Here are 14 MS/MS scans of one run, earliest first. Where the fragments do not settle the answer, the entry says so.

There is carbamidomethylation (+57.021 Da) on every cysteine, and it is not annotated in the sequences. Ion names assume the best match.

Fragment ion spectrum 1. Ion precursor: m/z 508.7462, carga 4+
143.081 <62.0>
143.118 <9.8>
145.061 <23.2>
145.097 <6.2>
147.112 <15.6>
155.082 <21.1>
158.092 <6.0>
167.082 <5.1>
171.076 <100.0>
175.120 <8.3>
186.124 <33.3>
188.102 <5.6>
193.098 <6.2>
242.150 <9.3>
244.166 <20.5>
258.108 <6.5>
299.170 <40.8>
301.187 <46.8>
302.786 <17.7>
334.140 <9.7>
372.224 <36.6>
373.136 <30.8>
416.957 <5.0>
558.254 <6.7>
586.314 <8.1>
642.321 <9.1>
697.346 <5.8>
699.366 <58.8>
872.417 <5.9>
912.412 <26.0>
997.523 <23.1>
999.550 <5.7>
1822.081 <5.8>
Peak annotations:
| m/z | ion |
|---|---|
| 147.112 | y1 +K |
| 244.166 | y2 +P |
| 301.187 | y3 +G |
| 586.314 | y6 +GLD |
| 699.366 | y7 +P(ox) |
| 997.523 | y10 +P(ox)GK |
| 145.061 | b2 +GS |
| 258.108 | b3 +P(ox) |
| 299.170 | int. GKP(ox) |
| 334.140 | int. P(ox)GY |
| 373.136 | int. P(ox)GSD |
| 558.254 | int. P(ox)GSDGK |
Peptide: GSP(ox)GSDGKP(ox)GYP(ox)GKP(ox)GLDGPK
Certainty: doubtful

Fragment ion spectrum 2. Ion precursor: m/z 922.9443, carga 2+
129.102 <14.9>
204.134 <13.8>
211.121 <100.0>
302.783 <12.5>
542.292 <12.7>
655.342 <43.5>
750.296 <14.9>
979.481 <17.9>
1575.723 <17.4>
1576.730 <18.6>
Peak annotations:
| m/z | ion |
|---|---|
| 204.134 | y2 +GK |
| 542.292 | y6 |
| 655.342 | y7 +P(ox) |
| 979.481 | y11 |
| 1575.723 | y18 |
| 129.102 | a2 |
| 1576.730 | y18 isotope |
Peptide: VGP(ox)P(ox)GPSGNAGPP(ox)GP(ox)P(ox)GPAGK
Certainty: doubtful
Not ruled out: VGPP(ox)GP(ox)SGNAGPP(ox)GP(ox)P(ox)GPAGK (doubtful)

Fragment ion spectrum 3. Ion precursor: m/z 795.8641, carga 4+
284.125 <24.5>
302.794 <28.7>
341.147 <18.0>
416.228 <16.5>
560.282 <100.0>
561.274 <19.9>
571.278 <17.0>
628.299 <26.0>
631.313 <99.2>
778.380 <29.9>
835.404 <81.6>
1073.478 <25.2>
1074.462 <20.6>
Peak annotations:
| m/z | ion |
|---|---|
| 416.228 | y4 |
| 560.282 | y6 +GS |
| 631.313 | y7 +A |
| 778.380 | y8 +F |
| 835.404 | y9 +G |
| 1073.478 | y22++ |
| 284.125 | b3 +GPE |
| 341.147 | b4 +G |
Peptide: GPEGPP(ox)GKP(ox)GEDGEP(ox)GRNGNP(ox)GEVGFAGSP(ox)GAR
Certainty: doubtful

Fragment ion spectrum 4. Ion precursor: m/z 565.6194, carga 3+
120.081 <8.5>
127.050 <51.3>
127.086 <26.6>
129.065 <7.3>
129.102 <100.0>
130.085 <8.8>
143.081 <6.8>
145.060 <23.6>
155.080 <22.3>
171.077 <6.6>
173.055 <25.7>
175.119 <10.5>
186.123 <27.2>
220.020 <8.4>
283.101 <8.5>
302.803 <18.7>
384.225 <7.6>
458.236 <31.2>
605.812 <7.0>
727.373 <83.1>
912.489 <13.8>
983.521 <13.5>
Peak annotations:
| m/z | ion |
|---|---|
| 175.119 | y1 +R |
| 458.236 | y4 +PGE |
| 727.373 | y7 +P(ox)GV |
| 912.489 | y9 +GK |
| 983.521 | y10 +A |
| 173.055 | b2 +GD |
| 283.101 | b3-H2O |
| 145.060 | a2 |
| 127.086 | int. GP-CO |
| 129.065 | int. AG |
| 143.081 | int. P(ox)G-CO |
| 155.080 | int. GP |
| 171.077 | int. P(ox)G |
| 186.123 | int. GK |
Peptide: GDQGPSGLAGKP(ox)GVPGER
Certainty: tentative

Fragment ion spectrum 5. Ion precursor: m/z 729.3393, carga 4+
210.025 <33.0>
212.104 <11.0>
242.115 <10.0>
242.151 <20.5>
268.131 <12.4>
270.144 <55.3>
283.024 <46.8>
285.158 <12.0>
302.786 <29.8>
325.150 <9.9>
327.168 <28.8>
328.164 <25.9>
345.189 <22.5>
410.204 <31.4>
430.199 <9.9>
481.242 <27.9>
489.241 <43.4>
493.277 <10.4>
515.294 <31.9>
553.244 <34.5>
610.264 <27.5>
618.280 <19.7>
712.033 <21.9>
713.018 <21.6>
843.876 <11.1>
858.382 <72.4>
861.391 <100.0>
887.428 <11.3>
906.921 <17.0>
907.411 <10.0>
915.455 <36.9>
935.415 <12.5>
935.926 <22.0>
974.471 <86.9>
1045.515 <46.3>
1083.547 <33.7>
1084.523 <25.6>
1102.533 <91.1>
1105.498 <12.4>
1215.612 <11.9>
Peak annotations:
| m/z | ion |
|---|---|
| 345.189 | y3 +P(ox)GR |
| 489.241 | y5 +GS |
| 618.280 | y6 +E |
| 430.199 | y9++ +P(ox)GA |
| 858.382 | y18++ |
| 935.415 | y20++ +GP |
| 268.131 | b3 +GPP(ox) |
| 325.150 | b4 +G |
| 553.244 | b6 +PM |
| 610.264 | b7 +G |
| 861.391 | b10 +PPG |
| 974.471 | b11 +L |
| 1045.515 | b12 +A |
| 1102.533 | b13 +G |
| 328.164 | y3-NH3 |
| 1084.523 | b13-H2O |
| 242.115 | int. GAP(ox) |
| 242.151 | int. GLA |
| 493.277 | int. PPGLAG |
Peptide: GPP(ox)GPMGPPGLAGPP(ox)GESGREGAP(ox)GAEGSP(ox)GR
Certainty: doubtful

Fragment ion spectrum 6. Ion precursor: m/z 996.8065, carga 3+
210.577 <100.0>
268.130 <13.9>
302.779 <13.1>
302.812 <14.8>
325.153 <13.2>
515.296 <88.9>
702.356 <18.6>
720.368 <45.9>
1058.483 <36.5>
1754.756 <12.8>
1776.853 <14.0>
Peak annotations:
| m/z | ion |
|---|---|
| 515.296 | y5 |
| 1058.483 | y11 |
| 268.130 | b3 +GPP(ox) |
| 325.153 | b4 +G |
| 720.368 | b8 |
| 702.356 | b8-H2O |
Peptide: GPP(ox)GPQGLP(ox)GLAGTAGEP(ox)GRDGNP(ox)GSDGLP(ox)GR
Certainty: doubtful

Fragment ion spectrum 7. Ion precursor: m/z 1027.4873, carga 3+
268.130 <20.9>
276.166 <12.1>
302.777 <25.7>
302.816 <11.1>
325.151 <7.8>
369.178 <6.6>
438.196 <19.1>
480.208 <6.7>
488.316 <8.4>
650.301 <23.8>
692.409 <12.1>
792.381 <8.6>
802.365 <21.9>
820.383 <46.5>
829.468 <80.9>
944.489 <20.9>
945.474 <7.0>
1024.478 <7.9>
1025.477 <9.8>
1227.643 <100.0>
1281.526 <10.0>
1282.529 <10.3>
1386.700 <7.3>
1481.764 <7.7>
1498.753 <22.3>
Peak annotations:
| m/z | ion |
|---|---|
| 276.166 | y2 +TR |
| 488.316 | y4 +LV |
| 692.409 | y6 +GF |
| 829.468 | y7 +H |
| 944.489 | y8 +D |
| 1227.643 | y11 +PSV |
| 1498.753 | y14 +P(ox)GT |
| 1024.478 | b11 |
| 1481.764 | y14-NH3 |
| 268.130 | int. P(ox)GP |
| 325.151 | int. GPP(ox)G |
| 369.178 | int. PP(ox)GT |
| 438.196 | int. P(ox)GPP(ox)G |
| 480.208 | int. PP(ox)GPD |
| 1025.477 | b11 isotope |
Peptide: GFP(ox)GPP(ox)GPDGLP(ox)GSM(ox)GPP(ox)GTPSVDHGFLVTR
Certainty: doubtful
Not ruled out: GFP(ox)GP(ox)P(ox)GPDGLP(ox)GSMGPP(ox)GTPSVDHGFLVTR (doubtful)

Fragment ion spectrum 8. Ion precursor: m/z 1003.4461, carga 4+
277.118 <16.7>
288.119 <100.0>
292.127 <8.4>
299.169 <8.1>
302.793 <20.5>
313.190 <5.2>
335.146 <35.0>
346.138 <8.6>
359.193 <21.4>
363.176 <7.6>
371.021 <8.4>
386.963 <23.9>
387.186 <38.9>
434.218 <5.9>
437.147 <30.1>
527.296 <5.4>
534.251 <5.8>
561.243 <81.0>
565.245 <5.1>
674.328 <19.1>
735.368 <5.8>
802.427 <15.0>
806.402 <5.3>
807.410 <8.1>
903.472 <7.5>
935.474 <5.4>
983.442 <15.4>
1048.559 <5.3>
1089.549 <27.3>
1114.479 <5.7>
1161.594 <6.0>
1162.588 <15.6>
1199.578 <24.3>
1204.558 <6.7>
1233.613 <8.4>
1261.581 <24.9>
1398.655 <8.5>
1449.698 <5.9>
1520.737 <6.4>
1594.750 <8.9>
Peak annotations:
| m/z | ion |
|---|---|
| 335.146 | y2 +CR |
| 561.243 | y4 +PE |
| 674.328 | y5 +L |
| 802.427 | y6 +K |
| 903.472 | y7 +T |
| 1089.549 | y8 +W |
| 1204.558 | y9 +N(deam) |
| 1261.581 | y10 +G |
| 1398.655 | y11 +H |
| 288.119 | b3 +DTA |
| 387.186 | b4 +V |
| 534.251 | b5 +F |
| 359.193 | a4 |
| 277.118 | int. FE |
| 363.176 | int. PQH |
| 437.147 | int. FEC |
Peptide: DTAVFECLPQHAMFGNDTITCTTHGN(deam)WTKLPECR via the M+2 peak
Certainty: fairly confident

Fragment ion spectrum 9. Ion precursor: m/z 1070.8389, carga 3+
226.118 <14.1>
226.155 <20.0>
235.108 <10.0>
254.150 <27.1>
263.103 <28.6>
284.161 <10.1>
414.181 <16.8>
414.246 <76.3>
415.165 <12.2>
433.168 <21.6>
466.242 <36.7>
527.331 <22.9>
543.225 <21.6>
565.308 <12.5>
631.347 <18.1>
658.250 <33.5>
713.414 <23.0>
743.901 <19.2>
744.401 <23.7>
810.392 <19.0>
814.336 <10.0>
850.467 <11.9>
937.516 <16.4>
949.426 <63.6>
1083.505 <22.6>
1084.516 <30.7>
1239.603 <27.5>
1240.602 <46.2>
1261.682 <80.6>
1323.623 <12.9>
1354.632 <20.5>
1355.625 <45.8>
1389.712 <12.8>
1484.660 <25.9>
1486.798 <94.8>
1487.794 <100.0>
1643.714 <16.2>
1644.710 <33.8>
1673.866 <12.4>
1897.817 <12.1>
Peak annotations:
| m/z | ion |
|---|---|
| 414.246 | y4 |
| 527.331 | y5 +L |
| 713.414 | y6 +W |
| 850.467 | y7 +H |
| 937.516 | y8 +S |
| 1261.682 | y12 |
| 631.347 | y12++ |
| 1486.798 | y15 +PGA |
| 743.901 | y15++ |
| 263.103 | b2 +FN(deam) |
| 433.168 | b4-H2O |
| 235.108 | a2 |
| 226.118 | int. PGA |
| 744.401 | y15++ isotope |
| 1487.794 | y15 isotope |
Peptide: FN(deam)STLGPSEEQEESWPGAPGGLSHWLPAAR via the M+2 peak
Certainty: fairly confident

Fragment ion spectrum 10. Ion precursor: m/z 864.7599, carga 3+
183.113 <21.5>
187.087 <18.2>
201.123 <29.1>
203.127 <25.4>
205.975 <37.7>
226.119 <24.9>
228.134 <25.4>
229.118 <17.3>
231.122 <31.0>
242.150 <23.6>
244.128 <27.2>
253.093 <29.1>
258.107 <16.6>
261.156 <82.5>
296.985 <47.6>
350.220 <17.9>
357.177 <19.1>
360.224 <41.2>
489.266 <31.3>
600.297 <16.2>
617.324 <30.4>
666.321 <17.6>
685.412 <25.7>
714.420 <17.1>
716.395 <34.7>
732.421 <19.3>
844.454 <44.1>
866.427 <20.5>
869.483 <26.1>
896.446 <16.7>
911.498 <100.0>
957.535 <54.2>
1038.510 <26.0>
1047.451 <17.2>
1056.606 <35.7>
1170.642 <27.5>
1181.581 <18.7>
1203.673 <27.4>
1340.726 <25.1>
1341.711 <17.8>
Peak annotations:
| m/z | ion |
|---|---|
| 261.156 | y2 +NK |
| 360.224 | y3 +V |
| 489.266 | y4 +E |
| 617.324 | y5 +Q |
| 716.395 | y6 +V |
| 844.454 | y7 +Q |
| 957.535 | y8 +I |
| 1056.606 | y9 +V |
| 1203.673 | y10 +F |
| 1340.726 | y11 +H |
| 1038.510 | y18++ |
| 228.134 | b2 +LN |
| 244.128 | y2-NH3 |
| 600.297 | y5-NH3 |
| 201.123 | int. EV-CO |
| 229.118 | int. EV |
| 242.150 | int. IQ |
| 258.107 | int. QE |
| 357.177 | int. VQE |
Peptide: LNWTAADN(deam)AYEHFVIQVQEVNK via the M+2 peak
Certainty: tentative
Not ruled out: LN(deam)WTAADNAYEHFVIQVQEVNK via the M+2 peak (doubtful)

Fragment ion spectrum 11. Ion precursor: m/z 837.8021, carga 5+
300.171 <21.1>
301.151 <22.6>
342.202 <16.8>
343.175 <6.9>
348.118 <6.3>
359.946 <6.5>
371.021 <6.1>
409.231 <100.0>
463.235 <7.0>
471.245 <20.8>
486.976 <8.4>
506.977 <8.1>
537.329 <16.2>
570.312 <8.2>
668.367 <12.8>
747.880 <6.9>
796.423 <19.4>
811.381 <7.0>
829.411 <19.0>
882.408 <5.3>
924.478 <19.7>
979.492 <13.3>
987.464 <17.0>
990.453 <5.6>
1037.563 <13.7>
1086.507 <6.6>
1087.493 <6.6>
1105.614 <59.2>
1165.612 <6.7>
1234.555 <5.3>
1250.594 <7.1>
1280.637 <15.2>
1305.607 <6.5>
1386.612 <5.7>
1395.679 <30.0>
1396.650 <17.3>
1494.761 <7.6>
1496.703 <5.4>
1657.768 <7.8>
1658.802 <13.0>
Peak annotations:
| m/z | ion |
|---|---|
| 409.231 | y3 +PHR |
| 537.329 | y4 +K |
| 668.367 | y5 +M |
| 796.423 | y6 +Q |
| 924.478 | y7 +Q |
| 1037.563 | y8 +L |
| 1165.612 | y9 +Q |
| 1280.637 | y10 +D |
| 1395.679 | y11 +D |
| 1494.761 | y12 +V |
| 747.880 | y12++ |
| 829.411 | y13++ +Y |
| 301.151 | b3 +TQA |
| 300.171 | int. WL |
| 343.175 | int. GVW |
| 463.235 | int. WLY |
Peptide: TQAGFADGAPHYVAFYSN(deam)ATGVWLYVDDQLQQMKPHR via the M+2 peak
Certainty: leaning
Not ruled out: TQAGFADGAPHYVAFYSNATGVWLYVDDQLQQMKPHR via the M+3 peak (doubtful)

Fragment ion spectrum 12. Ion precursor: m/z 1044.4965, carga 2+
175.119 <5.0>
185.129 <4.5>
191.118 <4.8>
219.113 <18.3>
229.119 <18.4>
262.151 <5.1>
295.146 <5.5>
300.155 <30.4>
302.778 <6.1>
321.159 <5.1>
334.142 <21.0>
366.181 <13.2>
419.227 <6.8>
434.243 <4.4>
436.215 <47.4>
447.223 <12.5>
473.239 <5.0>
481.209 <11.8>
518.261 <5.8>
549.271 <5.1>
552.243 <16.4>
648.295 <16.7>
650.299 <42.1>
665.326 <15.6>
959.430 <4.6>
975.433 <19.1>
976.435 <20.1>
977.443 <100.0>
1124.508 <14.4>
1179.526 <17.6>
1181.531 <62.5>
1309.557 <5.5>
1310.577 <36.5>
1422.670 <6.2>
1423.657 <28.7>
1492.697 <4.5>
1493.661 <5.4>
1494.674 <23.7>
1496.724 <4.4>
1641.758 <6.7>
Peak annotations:
| m/z | ion |
|---|---|
| 175.119 | y1 +R |
| 262.151 | y2 +S |
| 436.215 | y4 +SS |
| 648.295 | y6 +PN(deam) |
| 975.433 | y9 +PTE |
| 1179.526 | y11 +GF |
| 1492.697 | y14 +ALE |
| 229.119 | b2 +LD |
| 300.155 | b3 +A |
| 447.223 | b4 +F |
| 665.326 | b6 +FA |
| 419.227 | a4 |
| 334.142 | int. DAF |
| 366.181 | int. AFF |
| 481.209 | int. DAFF |
| 976.435 | y9 isotope |
| 977.443 | y9 2nd isotope |
Peptide: LDAFFALEGFPTEPN(deam)SSSR via the M+2 peak
Certainty: tentative

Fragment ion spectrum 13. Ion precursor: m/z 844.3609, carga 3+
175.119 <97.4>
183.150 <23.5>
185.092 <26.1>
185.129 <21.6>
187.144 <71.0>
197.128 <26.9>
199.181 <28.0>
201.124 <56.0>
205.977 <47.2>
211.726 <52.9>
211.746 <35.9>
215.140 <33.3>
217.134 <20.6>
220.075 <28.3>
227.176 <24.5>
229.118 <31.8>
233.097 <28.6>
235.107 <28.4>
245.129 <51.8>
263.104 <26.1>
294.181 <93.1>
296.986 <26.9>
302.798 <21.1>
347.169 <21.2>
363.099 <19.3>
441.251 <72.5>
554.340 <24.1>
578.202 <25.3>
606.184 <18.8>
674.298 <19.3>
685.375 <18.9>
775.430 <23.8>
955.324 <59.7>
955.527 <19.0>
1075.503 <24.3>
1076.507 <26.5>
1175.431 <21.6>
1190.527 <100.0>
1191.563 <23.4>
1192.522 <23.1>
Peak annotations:
| m/z | ion |
|---|---|
| 294.181 | y2 +FK |
| 441.251 | y3 +F |
| 554.340 | y4 +L |
| 685.375 | y5 +M |
| 363.099 | b3 +CSD |
| 955.324 | b8 |
| 220.075 | a2 |
Peptide: CSDGWSFDATTLDDN(deam)GTMLFFK via the M+2 peak
Certainty: fairly confident

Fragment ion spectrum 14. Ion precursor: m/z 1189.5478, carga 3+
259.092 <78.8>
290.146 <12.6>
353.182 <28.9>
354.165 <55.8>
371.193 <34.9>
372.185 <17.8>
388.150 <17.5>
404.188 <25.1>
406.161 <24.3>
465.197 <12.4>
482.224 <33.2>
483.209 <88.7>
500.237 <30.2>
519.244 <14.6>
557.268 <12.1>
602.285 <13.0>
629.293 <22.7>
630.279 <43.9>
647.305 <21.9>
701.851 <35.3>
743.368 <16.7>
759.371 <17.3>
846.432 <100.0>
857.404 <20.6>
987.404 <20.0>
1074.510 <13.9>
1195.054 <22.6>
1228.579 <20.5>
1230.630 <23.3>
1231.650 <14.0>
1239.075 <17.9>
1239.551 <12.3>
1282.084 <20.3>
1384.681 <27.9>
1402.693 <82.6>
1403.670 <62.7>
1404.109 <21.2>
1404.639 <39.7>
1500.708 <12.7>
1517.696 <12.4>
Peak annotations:
| m/z | ion |
|---|---|
| 290.146 | y2 +DR |
| 404.188 | y3 +N |
| 846.432 | y7 |
| 1402.693 | y12 |
| 701.851 | y12++ |
| 759.371 | y13++ +N(deam) |
| 1195.054 | y19++ |
| 1282.084 | y21++ +SS |
| 371.193 | b3 +QLE |
| 500.237 | b4 +E |
| 647.305 | b5 +F |
| 1384.681 | y12-H2O |
| 353.182 | b3-H2O |
| 354.165 | b3-NH3 |
| 482.224 | b4-H2O |
| 483.209 | b4-NH3 |
| 629.293 | b5-H2O |
| 630.279 | b5-NH3 |
| 743.368 | b6-NH3 |
| 857.404 | b7-NH3 |
| 259.092 | int. EE |
| 388.150 | int. EEF-H2O |
| 406.161 | int. EEF |
| 465.197 | int. FWM |
| 519.244 | int. LEEF |
Peptide: QLEEFLNQSSPFYFWMN(deam)GDRIDSLLENDR via the M+2 peak
Certainty: fairly confident

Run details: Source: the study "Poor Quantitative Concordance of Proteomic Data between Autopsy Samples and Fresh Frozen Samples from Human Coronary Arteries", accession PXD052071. The sample derives from Homo sapiens. Guanidine extraction, ethanol precipitation, deglycosylation with PNGase F in 18O-water, reduction and alkylation, Trypsin/LysC digestion, C18 cleanup; nanoLC (EASY-Spray C18, 50 cm, 120 min) on Q Exactive HF, DDA top-15 HCD, label-free. Sample details: material: left anterior descending coronary artery, distal segment. The protease used was trypsin. Spectra from Q Exactive HF, fragmentation method HCD.